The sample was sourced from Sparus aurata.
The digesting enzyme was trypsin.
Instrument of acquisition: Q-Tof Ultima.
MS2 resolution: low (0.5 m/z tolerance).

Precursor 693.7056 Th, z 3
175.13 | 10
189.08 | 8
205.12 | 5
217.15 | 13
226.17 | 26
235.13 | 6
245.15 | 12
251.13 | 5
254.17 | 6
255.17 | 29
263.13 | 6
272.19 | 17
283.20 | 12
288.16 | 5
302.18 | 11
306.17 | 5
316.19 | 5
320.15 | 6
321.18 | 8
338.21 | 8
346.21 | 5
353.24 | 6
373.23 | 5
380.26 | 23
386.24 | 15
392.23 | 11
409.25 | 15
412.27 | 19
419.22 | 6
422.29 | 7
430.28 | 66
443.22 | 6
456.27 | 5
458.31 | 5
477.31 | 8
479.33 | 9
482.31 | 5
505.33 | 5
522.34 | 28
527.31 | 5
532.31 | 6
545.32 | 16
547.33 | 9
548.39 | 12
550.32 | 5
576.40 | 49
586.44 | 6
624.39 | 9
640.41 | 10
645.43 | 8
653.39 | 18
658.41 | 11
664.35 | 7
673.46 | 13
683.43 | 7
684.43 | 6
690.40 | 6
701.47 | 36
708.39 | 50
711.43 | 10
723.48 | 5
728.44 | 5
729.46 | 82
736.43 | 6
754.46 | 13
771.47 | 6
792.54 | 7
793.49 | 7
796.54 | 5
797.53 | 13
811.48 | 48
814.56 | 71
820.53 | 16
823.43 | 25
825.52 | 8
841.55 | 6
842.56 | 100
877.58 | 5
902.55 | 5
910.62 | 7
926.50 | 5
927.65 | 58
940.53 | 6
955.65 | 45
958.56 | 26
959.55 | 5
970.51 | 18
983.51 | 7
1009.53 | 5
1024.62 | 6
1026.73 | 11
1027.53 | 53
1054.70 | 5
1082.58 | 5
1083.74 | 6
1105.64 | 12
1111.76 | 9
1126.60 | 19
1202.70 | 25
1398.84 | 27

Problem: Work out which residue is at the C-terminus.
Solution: Arginine (R)

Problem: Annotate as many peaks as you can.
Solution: y1 +R = 175.13, y2 +Y = 338.21, y3 +A = 409.25, y4 +L = 522.34, y5 +M = 653.39, y6 +T = 754.46, y7 +G = 811.48, y8 +F = 958.56, y9 +F = 1105.64, y10 +P = 1202.70, y12 +PV = 1398.84, b2 +MG = 189.08, b3 +I = 302.18, b5 +PG = 456.27, b9 = 877.58, y2-NH3 = 321.18, y3-NH3 = 392.23, y4-NH3 = 505.33, y6-H2O = 736.43, y8-H2O = 940.53, b9-H2O++ = 430.28, y8 isotope = 959.55

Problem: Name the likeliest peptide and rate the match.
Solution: MGIPGPKPVPFFGTMLAYR, 0.99

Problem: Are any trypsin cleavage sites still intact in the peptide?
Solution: No, none.